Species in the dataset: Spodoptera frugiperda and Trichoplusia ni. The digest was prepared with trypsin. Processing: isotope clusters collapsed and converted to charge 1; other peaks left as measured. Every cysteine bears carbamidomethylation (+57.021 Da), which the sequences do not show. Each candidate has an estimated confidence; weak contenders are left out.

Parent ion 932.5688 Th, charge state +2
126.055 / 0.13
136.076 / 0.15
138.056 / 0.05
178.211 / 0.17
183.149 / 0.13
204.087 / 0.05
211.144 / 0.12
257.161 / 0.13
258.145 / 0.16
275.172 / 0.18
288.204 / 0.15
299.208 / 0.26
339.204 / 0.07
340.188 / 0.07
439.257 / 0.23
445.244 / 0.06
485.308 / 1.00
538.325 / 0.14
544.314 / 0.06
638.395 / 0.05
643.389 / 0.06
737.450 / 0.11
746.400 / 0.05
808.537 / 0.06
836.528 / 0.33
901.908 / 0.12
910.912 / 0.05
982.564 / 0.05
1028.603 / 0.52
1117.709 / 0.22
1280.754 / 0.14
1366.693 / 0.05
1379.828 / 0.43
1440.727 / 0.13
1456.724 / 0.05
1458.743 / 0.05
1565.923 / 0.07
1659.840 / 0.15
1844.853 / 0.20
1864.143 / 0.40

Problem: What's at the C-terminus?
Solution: It is lysine (K).

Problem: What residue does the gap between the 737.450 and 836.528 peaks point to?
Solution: Between the peaks lies a gap of 99.078, matching valine (V), for which the residue mass is 99.068.

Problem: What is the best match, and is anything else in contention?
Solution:
- KGIPIEVVPLAYVPIQK - 99%

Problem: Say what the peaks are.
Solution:
275.172 → y2 +QK
485.308 → y4 +PI
1028.603 → y9
1565.923 → y14
299.208 → b3 +KGI
638.395 → b6 +PIE
737.450 → b7 +V
836.528 → b8 +V
1117.709 → b11 +PLA
1280.754 → b12 +Y
1379.828 → b13 +V
257.161 → y2-H2O
258.145 → y2-NH3
1864.143 → precursor
183.149 → IP-CO internal
211.144 → IP internal
339.204 → PIQ internal
340.188 → PIE internal
439.257 → PIEV internal
445.244 → PLAY internal
538.325 → PIEVV internal
544.314 → PLAYV internal
136.076 → Y immonium

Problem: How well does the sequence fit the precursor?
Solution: The deviation from the calculated m/z of 932.5690 is -0.2 ppm.